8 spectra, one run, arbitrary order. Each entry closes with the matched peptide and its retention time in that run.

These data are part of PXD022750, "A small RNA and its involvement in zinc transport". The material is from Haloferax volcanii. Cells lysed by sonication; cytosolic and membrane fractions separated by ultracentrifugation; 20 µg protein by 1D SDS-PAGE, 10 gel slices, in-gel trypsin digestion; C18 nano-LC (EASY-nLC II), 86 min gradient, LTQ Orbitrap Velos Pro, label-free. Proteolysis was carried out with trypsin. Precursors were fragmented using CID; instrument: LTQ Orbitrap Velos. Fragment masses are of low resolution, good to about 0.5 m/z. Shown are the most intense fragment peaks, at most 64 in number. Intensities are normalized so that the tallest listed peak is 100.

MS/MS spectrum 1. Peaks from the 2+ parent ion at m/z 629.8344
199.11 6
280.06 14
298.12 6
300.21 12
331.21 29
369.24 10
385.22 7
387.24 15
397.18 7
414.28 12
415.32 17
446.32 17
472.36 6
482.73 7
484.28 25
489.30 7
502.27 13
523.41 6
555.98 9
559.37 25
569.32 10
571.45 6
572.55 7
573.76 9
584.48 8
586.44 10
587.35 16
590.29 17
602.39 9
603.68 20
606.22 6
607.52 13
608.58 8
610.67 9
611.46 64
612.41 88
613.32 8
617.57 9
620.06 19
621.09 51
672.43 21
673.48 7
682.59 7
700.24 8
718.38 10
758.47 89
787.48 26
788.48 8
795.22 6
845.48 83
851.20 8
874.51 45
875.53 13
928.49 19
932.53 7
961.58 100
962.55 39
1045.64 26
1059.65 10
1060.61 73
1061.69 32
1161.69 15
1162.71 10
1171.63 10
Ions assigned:
y(3)+ +GVR 331.21
y(4)+ +D 446.32
y(5)+ +L 559.37
y(6)+ +L 672.43
y(7)+ +D 787.48
y(8)+ +S 874.51
y(9)+ +S 961.58
y(10)+ +V 1060.61
y(11)+ +T 1161.69
b(2)+ +PT 199.11
b(3)+ +V 298.12
b(4)+ +S 385.22
b(5)+ +S 472.36
b(6)+ +D 587.35
b(7)+ +L 700.24
b(9)+ +LD 928.49
b(6)-H2O+ 569.32
p-H2O++ 621.09
y(6)+ isotope 673.48
y(7)+ isotope 788.48
y(8)+ isotope 875.53
y(9)+ isotope 962.55
y(10)+ isotope 1061.69
y(11)+ isotope 1162.71
Shortlist:
1. PTVSSDLLDGVR | confident
Eluted at 49.9 min

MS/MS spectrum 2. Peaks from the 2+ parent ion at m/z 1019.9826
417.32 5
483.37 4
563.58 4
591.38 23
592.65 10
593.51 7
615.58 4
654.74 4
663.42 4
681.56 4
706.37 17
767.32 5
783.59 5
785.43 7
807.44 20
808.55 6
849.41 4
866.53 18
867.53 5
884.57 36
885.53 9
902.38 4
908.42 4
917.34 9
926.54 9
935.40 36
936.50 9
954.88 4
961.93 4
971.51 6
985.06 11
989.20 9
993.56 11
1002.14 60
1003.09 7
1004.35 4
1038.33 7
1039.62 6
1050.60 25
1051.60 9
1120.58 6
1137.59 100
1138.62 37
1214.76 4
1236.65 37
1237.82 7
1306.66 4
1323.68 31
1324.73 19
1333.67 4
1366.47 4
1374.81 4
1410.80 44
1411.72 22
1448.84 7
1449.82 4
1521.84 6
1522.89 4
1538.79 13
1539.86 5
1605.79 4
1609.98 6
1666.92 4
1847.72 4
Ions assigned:
y(3)+ +LER 417.32
y(5)+ +SS 591.38
y(6)+ +D 706.37
y(7)+ +T 807.44
y(8)+ +Q 935.40
y(9)+ +D 1050.60
y(10)+ +S 1137.59
y(11)+ +V 1236.65
y(12)+ +S 1323.68
y(13)+ +S 1410.80
y(14)+ +Q 1538.79
y(16)+ +GA 1666.92
b(14)+ 1333.67
b(15)+ +D 1448.84
y(10)-NH3+ 1120.58
y(12)-NH3+ 1306.66
y(14)-NH3+ 1521.84
b(6)-H2O+ 483.37
b(9)-H2O+ 785.43
b(11)-H2O+ 971.51
b(13)-H2O+ 1214.76
b(17)-NH3+ 1605.79
y(17)++ or b(10)-H2O+ 884.57
y(7)+ isotope 808.55
y(8)+ isotope 936.50
y(9)+ isotope 1051.60
y(10)+ isotope 1138.62
y(11)+ isotope 1237.82
y(12)+ isotope 1324.73
y(13)+ isotope 1411.72
b(15)+ isotope 1449.82
y(14)-NH3+ isotope 1522.89
y(14)+ isotope 1539.86
Shortlist:
1. LGTTGAQSSVSDQTDSSLER | confident
Eluted at 31.6 min

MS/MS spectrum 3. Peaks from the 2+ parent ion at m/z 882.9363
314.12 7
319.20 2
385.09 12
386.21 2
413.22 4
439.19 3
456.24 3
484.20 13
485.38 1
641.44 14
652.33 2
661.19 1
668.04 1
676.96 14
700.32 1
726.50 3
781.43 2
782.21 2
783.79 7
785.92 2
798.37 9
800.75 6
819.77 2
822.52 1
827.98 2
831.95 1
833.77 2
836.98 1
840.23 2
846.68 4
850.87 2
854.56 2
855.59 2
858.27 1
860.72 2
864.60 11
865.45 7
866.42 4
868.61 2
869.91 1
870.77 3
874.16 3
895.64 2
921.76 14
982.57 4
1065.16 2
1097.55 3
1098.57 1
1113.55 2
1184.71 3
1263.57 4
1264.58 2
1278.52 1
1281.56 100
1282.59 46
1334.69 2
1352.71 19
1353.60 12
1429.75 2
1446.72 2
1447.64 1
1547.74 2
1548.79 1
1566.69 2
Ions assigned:
y(6)+ 652.33
y(9)+ +SNE 982.57
y(10)+ +D 1097.55
y(11)+ +S 1184.71
y(12)+ +P 1281.56
y(12)++ 641.44
y(13)+ +A 1352.71
y(13)++ 676.96
y(14)++ +V 726.50
y(15)+ +D 1566.69
y(16)++ +V 833.77
b(3)+ +VVD 314.12
b(4)+ +V 413.22
b(5)+ +A 484.20
b(14)+ 1446.72
y(12)-H2O+ 1263.57
a(4)+ 385.09
a(5)+ 456.24
p-H2O++ 874.16
b(5)+ isotope 485.38
y(10)+ isotope 1098.57
y(12)+ isotope 1282.59
y(13)+ isotope 1353.60
b(14)+ isotope 1447.64
Shortlist:
1. VVDVAPSDSNEYGLTAK | confident
Eluted at 42.4 min

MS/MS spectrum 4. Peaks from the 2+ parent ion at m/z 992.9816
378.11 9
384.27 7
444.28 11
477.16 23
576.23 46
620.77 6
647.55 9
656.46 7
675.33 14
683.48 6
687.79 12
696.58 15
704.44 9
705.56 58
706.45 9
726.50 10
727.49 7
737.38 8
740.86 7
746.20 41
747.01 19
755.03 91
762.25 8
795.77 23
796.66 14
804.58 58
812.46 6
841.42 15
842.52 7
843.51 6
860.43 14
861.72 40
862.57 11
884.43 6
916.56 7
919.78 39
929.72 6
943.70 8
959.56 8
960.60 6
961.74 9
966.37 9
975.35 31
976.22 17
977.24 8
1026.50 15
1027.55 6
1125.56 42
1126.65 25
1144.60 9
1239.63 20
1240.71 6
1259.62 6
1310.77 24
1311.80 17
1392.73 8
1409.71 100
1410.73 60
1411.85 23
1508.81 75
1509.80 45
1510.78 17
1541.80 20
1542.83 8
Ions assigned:
y(3)+ +DDE 378.11
y(4)+ +V 477.16
y(5)+ +V 576.23
y(6)+ +V 675.33
y(8)+ +NA 860.43
y(9)+ +V 959.56
y(11)+ +GQ 1144.60
y(12)+ +D 1259.62
y(15)+ +PGQ 1541.80
y(18)++ +TSR 943.70
b(4)+ 444.28
b(7)+ +PGQ 726.50
b(8)+ +D 841.42
b(10)+ +GQ 1026.50
b(11)+ +V 1125.56
b(12)+ +N 1239.63
b(13)+ +A 1310.77
b(14)+ +V 1409.71
b(14)++ 705.56
b(15)+ +V 1508.81
b(15)++ 755.03
b(16)++ +V 804.58
b(18)++ +DD 919.78
b(14)-NH3+ 1392.73
b(8)+ isotope 842.52
y(9)+ isotope 960.60
b(10)+ isotope 1027.55
b(11)+ isotope 1126.65
b(12)+ isotope 1240.71
b(13)+ isotope 1311.80
b(14)+ isotope 1410.73
b(15)+ isotope 1509.80
y(15)+ isotope 1542.83
Shortlist:
1. VTSRPGQDGQVNAVVVDDE | confident
Eluted at 36.6 min

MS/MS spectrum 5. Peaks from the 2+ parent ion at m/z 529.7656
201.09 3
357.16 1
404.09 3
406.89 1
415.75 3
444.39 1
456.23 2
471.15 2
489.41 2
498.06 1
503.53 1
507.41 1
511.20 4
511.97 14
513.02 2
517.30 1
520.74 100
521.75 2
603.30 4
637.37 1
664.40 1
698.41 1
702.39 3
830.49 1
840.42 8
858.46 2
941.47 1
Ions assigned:
y(5)+ 603.30
y(6)+ +V 702.39
y(7)++ +Q 415.75
b(4)+ 456.23
y(4)-H2O+ 471.15
a(2)+ 201.09
p-H2O++ 520.74
Shortlist:
1. DLQVNADQR | confident
Eluted at 25.4 min

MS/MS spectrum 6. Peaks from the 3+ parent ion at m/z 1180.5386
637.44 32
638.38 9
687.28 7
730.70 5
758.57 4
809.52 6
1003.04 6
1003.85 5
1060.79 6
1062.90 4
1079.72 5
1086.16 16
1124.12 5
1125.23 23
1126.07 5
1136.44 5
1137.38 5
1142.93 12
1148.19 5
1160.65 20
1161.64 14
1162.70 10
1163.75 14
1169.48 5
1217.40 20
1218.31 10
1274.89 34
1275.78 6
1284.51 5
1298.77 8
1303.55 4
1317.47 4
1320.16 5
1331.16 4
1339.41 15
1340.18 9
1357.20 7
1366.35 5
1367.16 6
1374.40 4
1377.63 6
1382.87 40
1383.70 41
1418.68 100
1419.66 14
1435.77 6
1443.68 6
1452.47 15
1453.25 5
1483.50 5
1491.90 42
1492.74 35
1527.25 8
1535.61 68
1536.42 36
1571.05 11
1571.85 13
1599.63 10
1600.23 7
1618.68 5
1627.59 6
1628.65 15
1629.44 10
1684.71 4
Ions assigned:
y(5)+ 637.44
y(7)+ +GD 809.52
y(12)+ 1303.55
y(18)++ 1003.04
y(20)++ +ED 1125.23
y(21)++ +A 1160.65
y(22)++ +L 1217.40
y(23)++ +D 1274.89
y(24)++ +E 1339.41
y(25)++ +S 1382.87
y(27)++ +FA 1491.90
y(29)++ +AS 1571.05
y(30)++ +G 1599.63
b(16)+ 1535.61
b(27)++ 1366.35
b(29)++ +GD 1452.47
b(8)-H2O+ 687.28
b(27)-H2O++ 1357.20
y(5)+ isotope 638.38
b(16)+ isotope 1536.42
Shortlist:
1. DGLGGASFASEDLAEDAETEDRPAVQVGDPYTEK | confident
Eluted at 63.3 min

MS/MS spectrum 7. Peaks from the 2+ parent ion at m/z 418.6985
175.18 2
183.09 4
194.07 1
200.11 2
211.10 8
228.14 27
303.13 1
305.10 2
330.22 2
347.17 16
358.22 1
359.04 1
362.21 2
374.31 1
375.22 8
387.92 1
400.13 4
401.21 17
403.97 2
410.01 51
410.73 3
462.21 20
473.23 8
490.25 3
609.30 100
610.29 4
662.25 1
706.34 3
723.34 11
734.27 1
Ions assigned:
y(1)+ +R 175.18
y(3)+ +GD 347.17
y(4)+ +D 462.21
y(5)+ +F 609.30
y(5)++ 305.10
y(6)+ +N 723.34
b(2)+ +LN 228.14
b(3)+ +F 375.22
b(4)+ +D 490.25
b(6)+ +GD 662.25
y(3)-NH3+ 330.22
y(6)-NH3+ 706.34
b(2)-NH3+ 211.10
b(3)-NH3+ 358.22
b(4)-NH3+ 473.23
a(2)+ 200.11
p-H2O++ 410.01
y(5)+ isotope 610.29
Shortlist:
1. LNFDGDR | confident
Eluted at 29.0 min

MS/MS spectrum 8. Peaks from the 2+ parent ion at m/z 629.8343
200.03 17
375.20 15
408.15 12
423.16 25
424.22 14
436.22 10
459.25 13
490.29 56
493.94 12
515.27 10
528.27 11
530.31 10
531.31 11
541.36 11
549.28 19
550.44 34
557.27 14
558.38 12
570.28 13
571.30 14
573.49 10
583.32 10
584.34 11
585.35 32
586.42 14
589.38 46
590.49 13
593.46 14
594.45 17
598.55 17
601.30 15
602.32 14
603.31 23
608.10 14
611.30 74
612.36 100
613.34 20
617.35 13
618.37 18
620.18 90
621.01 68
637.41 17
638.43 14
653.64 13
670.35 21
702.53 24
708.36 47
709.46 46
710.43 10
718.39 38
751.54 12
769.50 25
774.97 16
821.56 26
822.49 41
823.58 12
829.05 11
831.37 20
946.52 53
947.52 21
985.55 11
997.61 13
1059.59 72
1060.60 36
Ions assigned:
y(3)+ +LSR 375.20
y(4)+ +D 490.29
y(5)+ +V 589.38
y(6)+ +L 702.53
y(7)+ +E 831.37
y(8)+ +D 946.52
y(9)+ +L 1059.59
y(9)++ 530.31
y(10)++ +Q 594.45
b(2)+ +AQ 200.03
b(5)+ +LDE 557.27
b(6)+ +L 670.35
b(7)+ +V 769.50
b(9)+ +DL 997.61
y(5)+ isotope 590.49
y(8)+ isotope 947.52
y(9)+ isotope 1060.60
Shortlist:
1. AQLDELVDLSR | confident
Eluted at 60.3 min